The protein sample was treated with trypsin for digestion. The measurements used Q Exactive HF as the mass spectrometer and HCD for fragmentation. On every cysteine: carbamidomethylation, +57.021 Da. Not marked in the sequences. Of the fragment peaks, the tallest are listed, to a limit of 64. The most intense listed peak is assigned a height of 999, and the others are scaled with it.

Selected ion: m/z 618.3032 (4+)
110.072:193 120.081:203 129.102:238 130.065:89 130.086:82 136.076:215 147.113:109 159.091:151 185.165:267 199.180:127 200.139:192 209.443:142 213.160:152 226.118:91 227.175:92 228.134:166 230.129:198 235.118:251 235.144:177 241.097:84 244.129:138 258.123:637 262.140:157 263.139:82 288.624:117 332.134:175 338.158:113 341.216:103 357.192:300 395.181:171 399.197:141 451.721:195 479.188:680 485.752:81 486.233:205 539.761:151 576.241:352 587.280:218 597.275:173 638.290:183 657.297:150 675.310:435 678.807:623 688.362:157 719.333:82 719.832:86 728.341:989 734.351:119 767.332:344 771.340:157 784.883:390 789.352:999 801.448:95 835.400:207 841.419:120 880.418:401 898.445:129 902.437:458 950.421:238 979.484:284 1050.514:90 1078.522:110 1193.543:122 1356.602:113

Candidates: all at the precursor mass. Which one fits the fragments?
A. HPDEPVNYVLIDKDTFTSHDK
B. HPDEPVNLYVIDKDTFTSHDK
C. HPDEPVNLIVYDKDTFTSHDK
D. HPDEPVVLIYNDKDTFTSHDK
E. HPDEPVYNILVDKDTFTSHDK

Choose C, HPDEPVNLIVYDKDTFTSHDK. Count of matched b and y ions: 22 for A, 25 for B, 28 for C, 19 for D and 19 for E.

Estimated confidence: 0.99
Marked peaks: 110.072 is immonium H; 120.081 is immonium F; 129.102 is y1-H2O+; 130.086 is y1-NH3+; 136.076 is immonium Y; 147.113 is y1+; 185.165 is IV-CO internal; 199.180 is LI-CO internal; 200.139 is NL-CO internal; 213.160 is IV internal; 227.175 is LI internal; 228.134 is NL internal; 235.118 is b2+; 235.144 is VY-CO internal; 244.129 is y2-H2O+; 262.140 is y2+; 263.139 is VY internal; 288.624 is b5++; 332.134 is b3-H2O+; 338.158 is b6++; 341.216 is NLI internal; 395.181 is b7++; 399.197 is y3+; 451.721 is b8++; 479.188 is b4+; 486.233 is y4+; 539.761 is y9++; 576.241 is b5+; 587.280 is y5+; 597.275 is y10++; 657.297 is b6-H2O+; 675.310 is b6+; 678.807 is y11++; 719.333 is y12-H2O++; 719.832 is y12-NH3++; 728.341 is y12++; 734.351 is y6+; 771.340 is b7-H2O+; 784.883 is y13++; 789.352 is b7+; 835.400 is y7+; 841.419 is y14++; 898.445 is y15++; 902.437 is b8+; 950.421 is y8+; 1078.522 is y9+; 1193.543 is y10+; 1356.602 is y11+
Probably co-isolated: WAVIEADYNR (2+), giving 258.123 is b2+; 357.192 is b3+; 638.290 is y5+; 767.332 is y6+; 880.418 is y7+; 979.484 is y8+; 1050.514 is y9+